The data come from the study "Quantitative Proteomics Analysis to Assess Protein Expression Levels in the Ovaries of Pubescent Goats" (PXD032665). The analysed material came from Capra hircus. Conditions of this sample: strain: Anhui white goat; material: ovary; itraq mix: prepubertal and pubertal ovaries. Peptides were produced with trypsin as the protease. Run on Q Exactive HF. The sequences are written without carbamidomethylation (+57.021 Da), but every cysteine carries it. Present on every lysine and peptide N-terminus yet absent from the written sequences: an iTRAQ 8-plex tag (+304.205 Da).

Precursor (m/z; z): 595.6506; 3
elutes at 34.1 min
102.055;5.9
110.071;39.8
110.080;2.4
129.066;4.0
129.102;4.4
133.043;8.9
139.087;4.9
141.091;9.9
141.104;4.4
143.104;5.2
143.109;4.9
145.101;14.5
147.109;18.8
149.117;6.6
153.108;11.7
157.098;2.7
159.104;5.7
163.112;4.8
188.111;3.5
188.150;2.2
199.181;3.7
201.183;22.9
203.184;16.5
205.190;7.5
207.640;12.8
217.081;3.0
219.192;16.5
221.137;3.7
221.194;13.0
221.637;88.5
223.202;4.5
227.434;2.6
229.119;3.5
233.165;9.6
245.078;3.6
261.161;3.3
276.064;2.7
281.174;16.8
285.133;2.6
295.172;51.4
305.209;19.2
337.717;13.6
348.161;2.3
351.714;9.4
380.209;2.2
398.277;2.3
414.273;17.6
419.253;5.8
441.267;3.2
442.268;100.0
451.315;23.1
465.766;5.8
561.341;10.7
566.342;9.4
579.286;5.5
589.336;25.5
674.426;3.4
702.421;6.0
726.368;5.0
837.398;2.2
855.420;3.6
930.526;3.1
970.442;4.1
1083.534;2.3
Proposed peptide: HFILDECDK - secure
Calculated monoisotopic mass: 1783.9388 Da
Error: -5.0 ppm
Explained intensity: 64%
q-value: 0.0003
Observed mass: 1783.930 Da
Fragment ions:
102.055;5.9 (imm E)
110.071;39.8 (imm H)
110.080;2.4 (unknown)
129.066;4.0 (unknown)
129.102;4.4 (unknown)
133.043;8.9 (imm C(cam))
139.087;4.9 (unknown)
141.091;9.9 (unknown)
141.104;4.4 (unknown)
143.104;5.2 (unknown)
143.109;4.9 (unknown)
145.101;14.5 (unknown)
147.109;18.8 (unknown)
149.117;6.6 (unknown)
153.108;11.7 (unknown)
157.098;2.7 (unknown)
159.104;5.7 (unknown)
163.112;4.8 (unknown)
188.111;3.5 (unknown)
188.150;2.2 (unknown)
199.181;3.7 (unknown)
201.183;22.9 (unknown)
203.184;16.5 (unknown)
205.190;7.5 (unknown)
207.640;12.8 (unknown)
217.081;3.0 (int(DE-28))
219.192;16.5 (unknown)
221.137;3.7 (unknown)
221.194;13.0 (unknown)
221.637;88.5 (b1^2)
223.202;4.5 (unknown)
227.434;2.6 (unknown)
229.119;3.5 (int(LD))
233.165;9.6 (int(FI-28))
245.078;3.6 (int(DE))
261.161;3.3 (int(FI))
276.064;2.7 (int(CD))
281.174;16.8 (unknown)
285.133;2.6 (unknown)
295.172;51.4 (b2^2)
305.209;19.2 (tag ion)
337.717;13.6 (unknown)
348.161;2.3 (unknown)
351.714;9.4 (b3^2)
380.209;2.2 (unknown)
398.277;2.3 (unknown)
414.273;17.6 (a1)
419.253;5.8 (unknown)
441.267;3.2 (unknown)
442.268;100.0 (b1)
451.315;23.1 (y1)
465.766;5.8 (b5^2)
561.341;10.7 (a2)
566.342;9.4 (y2)
579.286;5.5 (unknown)
589.336;25.5 (b2)
674.426;3.4 (a3)
702.421;6.0 (b3)
726.368;5.0 (y3)
837.398;2.2 (y4-18)
855.420;3.6 (y4)
930.526;3.1 (b5)
970.442;4.1 (y5)
1083.534;2.3 (y6)